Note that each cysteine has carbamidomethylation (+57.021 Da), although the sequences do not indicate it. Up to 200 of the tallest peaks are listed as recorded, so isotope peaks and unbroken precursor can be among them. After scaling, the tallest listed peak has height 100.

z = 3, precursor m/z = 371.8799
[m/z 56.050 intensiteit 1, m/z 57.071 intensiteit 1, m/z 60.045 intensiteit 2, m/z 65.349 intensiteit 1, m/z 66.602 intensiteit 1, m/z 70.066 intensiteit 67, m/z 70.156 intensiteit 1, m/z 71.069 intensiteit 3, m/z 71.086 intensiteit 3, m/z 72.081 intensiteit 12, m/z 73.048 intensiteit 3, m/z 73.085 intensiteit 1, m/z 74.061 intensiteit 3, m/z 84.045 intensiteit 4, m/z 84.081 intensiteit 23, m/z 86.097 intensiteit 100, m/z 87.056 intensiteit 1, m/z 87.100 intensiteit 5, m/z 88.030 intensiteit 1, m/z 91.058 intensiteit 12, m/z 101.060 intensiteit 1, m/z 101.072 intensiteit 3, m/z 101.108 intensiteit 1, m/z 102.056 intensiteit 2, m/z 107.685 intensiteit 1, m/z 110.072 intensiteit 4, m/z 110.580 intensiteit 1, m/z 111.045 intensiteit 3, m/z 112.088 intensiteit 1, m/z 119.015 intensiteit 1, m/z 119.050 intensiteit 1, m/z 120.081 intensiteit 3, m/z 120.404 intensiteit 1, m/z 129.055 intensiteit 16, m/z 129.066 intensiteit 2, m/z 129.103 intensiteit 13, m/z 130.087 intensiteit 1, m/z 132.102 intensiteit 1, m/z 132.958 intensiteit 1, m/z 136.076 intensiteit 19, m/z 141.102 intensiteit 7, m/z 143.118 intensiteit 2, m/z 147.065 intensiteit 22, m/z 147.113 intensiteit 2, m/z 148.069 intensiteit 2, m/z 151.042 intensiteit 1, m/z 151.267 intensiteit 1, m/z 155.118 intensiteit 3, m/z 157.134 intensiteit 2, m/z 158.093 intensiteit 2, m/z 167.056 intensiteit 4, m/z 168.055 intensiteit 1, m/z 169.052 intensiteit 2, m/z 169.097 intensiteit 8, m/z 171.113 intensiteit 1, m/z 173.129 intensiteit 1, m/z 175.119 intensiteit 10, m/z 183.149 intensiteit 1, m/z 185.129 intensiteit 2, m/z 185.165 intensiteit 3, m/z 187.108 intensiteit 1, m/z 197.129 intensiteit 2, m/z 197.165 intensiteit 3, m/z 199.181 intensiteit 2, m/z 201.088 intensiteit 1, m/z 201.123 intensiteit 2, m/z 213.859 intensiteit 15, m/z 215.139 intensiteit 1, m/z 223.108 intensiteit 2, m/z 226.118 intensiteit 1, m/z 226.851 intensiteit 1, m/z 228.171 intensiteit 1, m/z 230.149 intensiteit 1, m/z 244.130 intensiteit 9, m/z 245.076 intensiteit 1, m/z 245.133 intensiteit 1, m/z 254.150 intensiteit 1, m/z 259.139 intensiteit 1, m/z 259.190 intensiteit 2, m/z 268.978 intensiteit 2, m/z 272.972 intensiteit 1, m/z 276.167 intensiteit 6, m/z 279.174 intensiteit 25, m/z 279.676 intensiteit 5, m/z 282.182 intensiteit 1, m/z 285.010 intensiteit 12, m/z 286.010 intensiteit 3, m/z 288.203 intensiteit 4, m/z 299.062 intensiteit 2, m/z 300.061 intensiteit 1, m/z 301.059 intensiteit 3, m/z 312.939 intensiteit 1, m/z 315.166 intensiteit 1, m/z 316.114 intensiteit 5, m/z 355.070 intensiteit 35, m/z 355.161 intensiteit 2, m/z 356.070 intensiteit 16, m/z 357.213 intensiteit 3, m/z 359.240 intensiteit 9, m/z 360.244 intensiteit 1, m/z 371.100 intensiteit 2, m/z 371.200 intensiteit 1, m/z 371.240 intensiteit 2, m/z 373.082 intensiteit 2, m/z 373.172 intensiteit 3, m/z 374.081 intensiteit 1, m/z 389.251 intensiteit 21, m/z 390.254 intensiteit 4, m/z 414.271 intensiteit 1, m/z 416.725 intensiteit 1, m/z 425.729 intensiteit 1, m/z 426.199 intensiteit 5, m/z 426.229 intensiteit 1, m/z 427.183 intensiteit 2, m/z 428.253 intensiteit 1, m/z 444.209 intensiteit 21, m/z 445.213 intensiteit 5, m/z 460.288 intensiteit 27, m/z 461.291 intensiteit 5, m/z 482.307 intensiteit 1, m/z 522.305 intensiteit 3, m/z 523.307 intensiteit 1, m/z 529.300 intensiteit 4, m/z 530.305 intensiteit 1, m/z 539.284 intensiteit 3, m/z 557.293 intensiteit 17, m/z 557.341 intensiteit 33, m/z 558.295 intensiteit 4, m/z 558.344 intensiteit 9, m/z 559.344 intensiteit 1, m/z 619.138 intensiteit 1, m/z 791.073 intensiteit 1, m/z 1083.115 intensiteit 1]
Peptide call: KDEALPALTR
Certainty: 99%
Molecular formula: C48H84N14O16
Calculated mass: 1112.6190 Da
Backbone bonds with an ion: 7 of 9
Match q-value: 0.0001
Protein: Uncharacterized protein (CNAG_05997, J9W286)
Protein positions: 91-100
Species: Cryptococcus neoformans
Neutral mass: 1112.618 Da
Order taken from the database: K1-D2, E3-A4
Peaks accounted for:
- L/I immonium, 86.097
- P immonium, 70.066
- y5, 557.341
- y4, 460.288
- y5^2, 279.174
- K-NH3 immonium, 84.081
- b4, 444.209
- y3, 389.251
- b5, 557.293
- y1, 175.119
- b2, 244.130
- y5+i, 558.344
- PA internal, 169.097
- PA-CO internal, 141.102
- y2, 276.167
- L/I immonium+i, 87.100
- DEA internal, 316.114
- y4+i, 461.291
- y5^2+i, 279.676
- b4-H2O, 426.199
- b4+i, 445.213
- b5+i, 558.295
- a5, 529.300
- y3+i, 390.254
- E-H2O immonium, 84.045
- T immonium, 74.061
- P immonium+i, 71.069
- b5-H2O, 539.284
- AL-CO internal, 157.134
- y3-H2O, 371.240
- b3-H2O, 355.161
- y1-NH3, 158.093
- E immonium, 102.056
- LT-H2O internal, 197.129
- AL internal, 185.129
- b4-NH3, 427.183
- a1, 101.108
- EA internal, 201.088
- y2-NH3, 259.139
- ALP internal, 282.182
- a5+i, 530.305
- b2+i, 245.133
- b2-H2O, 226.118
- LT internal, 215.139
- DE internal, 245.076
- y5+2i, 559.344
- R-NH3 immonium, 112.088

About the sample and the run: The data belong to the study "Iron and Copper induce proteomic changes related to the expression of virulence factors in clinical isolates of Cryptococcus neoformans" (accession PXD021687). Species of origin: Cryptococcus neoformans VNI. Sample details: strain: clinical isolate 2807 (VNI); material: cytoplasmic protein extract of yeast cells; medium: minimal medium. Cleavage enzyme: trypsin. For these measurements the instrument was Q Exactive HF.